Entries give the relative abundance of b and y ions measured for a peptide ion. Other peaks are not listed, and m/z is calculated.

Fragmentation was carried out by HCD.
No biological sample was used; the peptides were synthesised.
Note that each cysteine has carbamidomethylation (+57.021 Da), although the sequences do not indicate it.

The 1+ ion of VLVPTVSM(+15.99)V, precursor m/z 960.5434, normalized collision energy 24
352.15 / 2 <y3>
451.22 / 3 <y4>
510.33 / 6 <b5>
609.40 / 19 <b6>
649.32 / 100 <y6>
696.43 / 3 <b7>
748.39 / 12 <y7>
843.46 / 5 <b8>

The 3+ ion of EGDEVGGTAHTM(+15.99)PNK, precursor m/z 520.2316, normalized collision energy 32
147.11 / 7 <y1>
187.07 / 2 <b2>
261.16 / 3 <y2>
302.10 / 8 <b3>
358.21 / 17 <y3>
372.18 / 7 <y6++>
407.70 / 5 <y7++>
431.14 / 2 <b4>
458.22 / 4 <y8++>
486.73 / 11 <y9++>
505.24 / 5 <y4>
515.24 / 100 <y10++>
564.78 / 27 <y11++>
606.29 / 12 <y5>
629.30 / 3 <y12++>
686.81 / 3 <y13++>
715.32 / 3 <y14++>
743.35 / 11 <y6>
814.39 / 4 <y7>
915.44 / 1 <y8>
972.46 / 2 <y9>
1029.48 / 5 <y10>

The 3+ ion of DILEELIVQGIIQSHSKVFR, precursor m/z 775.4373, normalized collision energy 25
175.12 / 14 <y1>
229.12 / 56 <b2>
342.20 / 29 <b3>
471.24 / 23 <b4>
600.29 / 28 <b5>
636.36 / 49 <y11++>
700.39 / 46 <y12++>
713.37 / 26 <b6>
749.93 / 100 <y13++>
806.47 / 82 <y14++>
826.46 / 13 <b7>
863.01 / 73 <y15++>
927.53 / 75 <y16++>
992.05 / 86 <y17++>
1048.60 / 76 <y18++>

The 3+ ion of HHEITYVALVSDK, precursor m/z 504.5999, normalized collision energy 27
147.11 / 5 <y1>
224.62 / 1 <y4++>
259.13 / 3 <b4++>
262.14 / 6 <y2>
275.13 / 11 <b2>
281.17 / 4 <y5++>
309.65 / 11 <b5++>
316.68 / 2 <y6++>
349.17 / 30 <y3>
366.22 / 3 <y7++>
391.19 / 14 <b6++>
404.17 / 8 <b3>
440.72 / 17 <b7++>
447.75 / 1 <y8++>
448.24 / 37 <y4>
476.24 / 10 <b8++>
517.25 / 13 <b4>
532.78 / 1 <b9++>
561.32 / 38 <y5>
618.30 / 25 <b5>
632.36 / 100 <y6>
731.43 / 31 <y7>
781.36 / 47 <b6>
880.43 / 12 <b7>
894.49 / 11 <y8>
951.47 / 11 <b8>
995.54 / 2 <y9>
1064.55 / 1 <b9>

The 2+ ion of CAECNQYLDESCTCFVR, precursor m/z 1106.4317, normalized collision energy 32
175.12 / 32 <y1>
232.08 / 42 <b2>
361.12 / 49 <b3>
421.26 / 12 <y3>
581.29 / 19 <y4>
635.19 / 18 <b5>
682.33 / 14 <y5>
763.25 / 13 <b6>
842.36 / 23 <y6>
929.40 / 74 <y7>
1058.44 / 65 <y8>
1173.47 / 100 <y9>
1286.55 / 100 <y10>
1449.61 / 68 <y11>
1577.67 / 16 <y12>
1691.72 / 21 <y13>

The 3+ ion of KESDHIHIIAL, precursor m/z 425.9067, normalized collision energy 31
132.10 / 47 <y1>
203.14 / 22 <y2>
258.14 / 2 <b2>
299.14 / 1 <b5++>
424.21 / 100 <b7++>
460.20 / 4 <b4>
480.75 / 37 <b8++>
537.29 / 6 <b9++>
572.81 / 2 <b10++>
597.26 / 9 <b5>
710.35 / 34 <b6>
847.41 / 24 <b7>
960.49 / 4 <b8>